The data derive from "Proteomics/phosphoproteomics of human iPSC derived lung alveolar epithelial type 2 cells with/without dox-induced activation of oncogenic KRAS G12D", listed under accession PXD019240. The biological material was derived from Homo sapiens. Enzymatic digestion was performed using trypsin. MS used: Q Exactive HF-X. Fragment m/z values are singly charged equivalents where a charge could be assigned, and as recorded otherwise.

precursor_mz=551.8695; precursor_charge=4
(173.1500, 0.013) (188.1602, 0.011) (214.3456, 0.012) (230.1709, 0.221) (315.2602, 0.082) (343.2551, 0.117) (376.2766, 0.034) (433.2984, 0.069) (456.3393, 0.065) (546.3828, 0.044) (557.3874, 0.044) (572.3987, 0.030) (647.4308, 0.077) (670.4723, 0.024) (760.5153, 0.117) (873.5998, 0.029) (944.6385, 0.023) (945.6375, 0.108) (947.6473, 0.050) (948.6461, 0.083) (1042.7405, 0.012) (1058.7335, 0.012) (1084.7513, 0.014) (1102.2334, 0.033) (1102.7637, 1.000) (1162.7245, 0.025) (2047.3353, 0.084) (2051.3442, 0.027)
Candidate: [TMT6plex]-LISK[TMT6plex]FDK[TMT6plex]LPVK[TMT6plex] [90%]
PTMs: a TMT 6/10/11-plex tag on the N-terminus, a TMT 6/10/11-plex tag on K4, a TMT 6/10/11-plex tag on K7 and a TMT 6/10/11-plex tag on K11
Formula: C94[13C]16H186N18[15N]4O23
Matched intensity: 24%
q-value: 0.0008
Species: Homo sapiens
Neutral mass: 2203.449 Da
Stretches of unproven order: S3-D6, K7-L8, P9-V10
Peaks accounted for:
mz,ion
230.1709,cleaved tag
315.2602,a1
343.2551,b1
376.2766,y1
456.3393,b2
572.3987,y3
1042.7405,y5
1162.7245,b6